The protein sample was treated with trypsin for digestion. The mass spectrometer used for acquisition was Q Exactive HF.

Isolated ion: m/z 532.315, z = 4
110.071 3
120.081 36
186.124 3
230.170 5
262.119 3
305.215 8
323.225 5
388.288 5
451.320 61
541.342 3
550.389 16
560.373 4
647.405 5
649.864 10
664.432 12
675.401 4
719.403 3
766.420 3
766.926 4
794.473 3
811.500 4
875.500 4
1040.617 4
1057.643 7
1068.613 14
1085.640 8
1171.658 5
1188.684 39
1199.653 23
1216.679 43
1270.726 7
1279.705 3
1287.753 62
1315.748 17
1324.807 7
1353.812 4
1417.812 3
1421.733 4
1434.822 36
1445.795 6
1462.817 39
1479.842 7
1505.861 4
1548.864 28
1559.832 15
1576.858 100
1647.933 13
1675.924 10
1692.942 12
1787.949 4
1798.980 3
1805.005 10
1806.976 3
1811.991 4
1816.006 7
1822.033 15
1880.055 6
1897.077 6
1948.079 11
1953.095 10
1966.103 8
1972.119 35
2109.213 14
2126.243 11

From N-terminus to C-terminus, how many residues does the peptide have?
Length: 12 residues.

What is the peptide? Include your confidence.
[+304.2071]-REERPLMVFNVK[+304.2071], firm

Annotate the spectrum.
1576.858: b10
1287.753: a8
451.320: y1
1216.679: b7
1462.817: b9
1188.684: a7
1434.822: a9
120.081: immonium F
1548.864: a10
1199.653: b7-NH3
1315.748: b8
550.389: y2
1559.832: b10-NH3
1068.613: b6-NH3
1647.933: y11-H2O
664.432: y3
2126.243: prec
649.864: b8-NH3++
1675.924: b11
1085.640: b6
305.215: tag ion
1057.643: a6
1445.795: b9-NH3
647.405: y3-NH3
875.500: b4
811.500: y4
719.403: b3
794.473: y4-NH3
262.119: int FN

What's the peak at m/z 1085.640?
That's b6 at m/z 1085.640, in other words the first 6 residues (REERPL), charge 1+.

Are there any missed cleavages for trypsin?
The enzyme failed to cut after R1, giving a count of 1.

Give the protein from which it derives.
Family with sequence similarity 171, member A2 (Fam171a2, D3ZT47), residues 811 to 822.